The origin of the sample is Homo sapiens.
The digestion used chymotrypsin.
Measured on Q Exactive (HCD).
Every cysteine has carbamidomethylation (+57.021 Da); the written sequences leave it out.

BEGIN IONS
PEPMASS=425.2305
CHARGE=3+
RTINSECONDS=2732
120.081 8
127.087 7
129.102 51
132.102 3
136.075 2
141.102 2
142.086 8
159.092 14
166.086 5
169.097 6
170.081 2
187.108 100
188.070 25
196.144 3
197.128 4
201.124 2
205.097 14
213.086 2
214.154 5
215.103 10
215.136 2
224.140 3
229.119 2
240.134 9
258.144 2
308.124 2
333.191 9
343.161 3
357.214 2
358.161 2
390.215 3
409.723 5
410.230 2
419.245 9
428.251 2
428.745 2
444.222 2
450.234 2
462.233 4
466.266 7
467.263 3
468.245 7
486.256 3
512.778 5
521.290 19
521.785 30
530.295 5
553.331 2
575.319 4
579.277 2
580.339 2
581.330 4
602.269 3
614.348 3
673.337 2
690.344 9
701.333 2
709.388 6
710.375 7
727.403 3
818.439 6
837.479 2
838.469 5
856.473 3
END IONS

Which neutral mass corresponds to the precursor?
The calculation (m/z − 1.00728) × 3 returns 1272.670 Da.

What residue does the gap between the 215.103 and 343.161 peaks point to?
The step is 128.058; glutamine (Q) has residue mass 128.059 and matches it.

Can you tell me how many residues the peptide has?
It has 10 residues.

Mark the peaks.
187.108: a_2
521.785: y_8-NH3^2+
521.290: y_8-H2O^2+
159.092: imm W
205.097: y_1
215.103: b_2
333.191: y_2
240.134: internal EK-H2O
690.344: y_5
466.266: y_7^2+
818.439: y_6
409.723: y_6^2+
530.295: y_8^2+
462.233: y_3
575.319: y_4
486.256: internal KDLE
343.161: b_3
357.214: internal LKD
201.124: internal DL-CO
358.161: internal DLE
229.119: internal DL
444.222: y_3-H2O
258.144: internal EK

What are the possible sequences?
1) DVQLKDLEKW 99%